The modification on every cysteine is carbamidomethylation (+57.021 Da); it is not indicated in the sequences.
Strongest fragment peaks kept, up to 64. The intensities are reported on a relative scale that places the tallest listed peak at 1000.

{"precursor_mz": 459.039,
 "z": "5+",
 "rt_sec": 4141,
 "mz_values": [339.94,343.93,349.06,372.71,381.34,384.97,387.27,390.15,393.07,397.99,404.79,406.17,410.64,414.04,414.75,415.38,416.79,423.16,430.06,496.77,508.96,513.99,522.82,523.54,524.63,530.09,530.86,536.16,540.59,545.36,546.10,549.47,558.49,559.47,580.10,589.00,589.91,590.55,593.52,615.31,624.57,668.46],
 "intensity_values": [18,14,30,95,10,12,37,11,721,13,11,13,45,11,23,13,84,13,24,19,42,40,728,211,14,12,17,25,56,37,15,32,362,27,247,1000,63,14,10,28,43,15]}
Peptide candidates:
- KKDDGAAPGGFAPSFRGGFGRPV, fairly high, 90%
Formula: C103H155N31O29; Calculated monoisotopic mass: 2290.1607 Da; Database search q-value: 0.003; Protein: Small ribosomal subunit protein eS10B (rps1002, O13614); Protein's organism: Schizosaccharomyces pombe; Observed mass: 2290.159 Da; Stretches of unproven order: K1-F11, P13-V23
Matched peaks:
  589.00 y11++
  393.07 y11+++
  624.57 y12++
  416.79 y12+++
  522.82 b11++
  558.49 b12++
  372.71 b12+++
  580.10 y11-H2O++

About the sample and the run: The biological source of the sample is Schizosaccharomyces pombe OY26. Sample conditions: strain: oy26; material: whole cell lysate; extract: in-gel digest with GluC. Protein cleavage by Glu-C. Data were collected with CID fragmentation on LTQ Orbitrap Elite. Fragments were measured at unit resolution, so match them within 0.5 m/z.